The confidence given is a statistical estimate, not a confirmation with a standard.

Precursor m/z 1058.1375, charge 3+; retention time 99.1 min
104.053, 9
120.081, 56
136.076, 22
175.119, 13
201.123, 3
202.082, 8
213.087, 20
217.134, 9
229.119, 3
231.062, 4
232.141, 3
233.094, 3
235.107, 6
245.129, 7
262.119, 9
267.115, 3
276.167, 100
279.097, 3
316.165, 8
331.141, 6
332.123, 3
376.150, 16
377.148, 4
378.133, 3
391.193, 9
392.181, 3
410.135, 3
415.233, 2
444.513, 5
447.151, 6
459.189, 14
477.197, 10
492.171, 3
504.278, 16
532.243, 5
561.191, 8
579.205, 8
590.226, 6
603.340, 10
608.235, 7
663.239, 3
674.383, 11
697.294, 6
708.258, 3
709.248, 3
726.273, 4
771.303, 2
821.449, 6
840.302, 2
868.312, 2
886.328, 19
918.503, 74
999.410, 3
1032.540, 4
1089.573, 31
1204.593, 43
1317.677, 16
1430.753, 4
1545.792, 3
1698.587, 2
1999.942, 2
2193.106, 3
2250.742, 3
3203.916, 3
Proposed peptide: DDFNSFMPDYTMYDLIDGNPFAVLDTR
ID confidence: 99%
Mods: none | Precursor mass error: +2.1 ppm | Bond coverage: 19 of 26 | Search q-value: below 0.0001 | Precursor neutral mass: 3171.391 Da | Order taken from the database: M7-Y13
Ion assignments: 276.167: y2; 918.503: y8; 120.081: imm. F; 1204.593: y11; 1089.573: y10; 136.076: imm. Y; 213.087: int. PD; 376.150: int. PDY; 1317.677: y12; 504.278: y4; 175.119: y1; 674.383: y6; 603.340: y5; 477.197: int. PDYT; 262.119: int. FN; 391.193: y3; 104.053: imm. M; 217.134: int. PF-CO; 561.191: b5-H2O; 202.082: int. NS; 316.165: int. PFA; 579.205: b5; 608.235: int. PDYTM; 245.129: int. PF; 821.449: y7; 235.107: int. SF; 231.062: b2; 1032.540: y9; 377.148: int. DFN; 1430.753: y13; 726.273: b6; 708.258: b6-H2O; 378.133: b3; 229.119: int. DL; 201.123: int. DL-CO; 709.248: b6-NH3; 492.171: b4; 410.135: int. MYD; 233.094: int. TM; 1545.792: y14; 279.097: int. DY; 392.181: int. YDL; 415.233: int. PFAV; 771.303: int. PDYTMY

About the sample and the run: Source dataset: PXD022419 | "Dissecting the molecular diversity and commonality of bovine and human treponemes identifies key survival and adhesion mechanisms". Sample conditions: material: cell pellet. Cleavage enzyme: trypsin. The data come from Q Exactive.